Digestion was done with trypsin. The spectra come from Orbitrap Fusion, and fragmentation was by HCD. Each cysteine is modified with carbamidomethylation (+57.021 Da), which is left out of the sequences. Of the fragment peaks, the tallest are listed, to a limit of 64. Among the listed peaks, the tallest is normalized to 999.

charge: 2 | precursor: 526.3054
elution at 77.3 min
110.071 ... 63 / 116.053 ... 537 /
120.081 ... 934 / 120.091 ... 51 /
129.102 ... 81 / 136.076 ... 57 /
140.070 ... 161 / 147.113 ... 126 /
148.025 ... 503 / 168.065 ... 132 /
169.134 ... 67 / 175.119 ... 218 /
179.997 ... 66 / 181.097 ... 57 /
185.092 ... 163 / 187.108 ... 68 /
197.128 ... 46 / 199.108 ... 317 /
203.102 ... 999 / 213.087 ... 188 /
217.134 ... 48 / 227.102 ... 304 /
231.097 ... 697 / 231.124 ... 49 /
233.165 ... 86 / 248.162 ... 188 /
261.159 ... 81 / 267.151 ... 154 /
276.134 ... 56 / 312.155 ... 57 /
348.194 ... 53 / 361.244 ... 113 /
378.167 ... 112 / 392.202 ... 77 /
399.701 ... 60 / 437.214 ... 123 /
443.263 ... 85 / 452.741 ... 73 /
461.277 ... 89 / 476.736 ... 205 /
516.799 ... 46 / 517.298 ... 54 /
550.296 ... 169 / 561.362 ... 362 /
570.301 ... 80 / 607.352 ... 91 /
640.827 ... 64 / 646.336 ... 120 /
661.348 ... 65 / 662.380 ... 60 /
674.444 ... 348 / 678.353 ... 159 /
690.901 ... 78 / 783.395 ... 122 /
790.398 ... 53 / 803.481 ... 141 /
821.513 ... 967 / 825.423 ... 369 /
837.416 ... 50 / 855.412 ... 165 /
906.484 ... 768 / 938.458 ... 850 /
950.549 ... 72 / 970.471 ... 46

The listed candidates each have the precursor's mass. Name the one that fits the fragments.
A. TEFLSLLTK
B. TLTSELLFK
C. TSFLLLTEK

A
Totals of matched b and y ions: 9 for A, 2 for B and 2 for C.

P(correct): 0.99
Assigned peaks:
a2: 203.102
y7: 821.513
F immonium: 120.081
b2: 231.097
y5: 561.362
y6: 674.444
b2-H2O: 213.087
y2: 248.162
y1: 147.113
y3: 361.244
b3: 378.167
int FLSL: 461.277
int FL-CO: 233.165
y1-H2O: 129.102
int FL: 261.159
y8: 950.549
precursor-H2O++: 517.298
int FLS: 348.194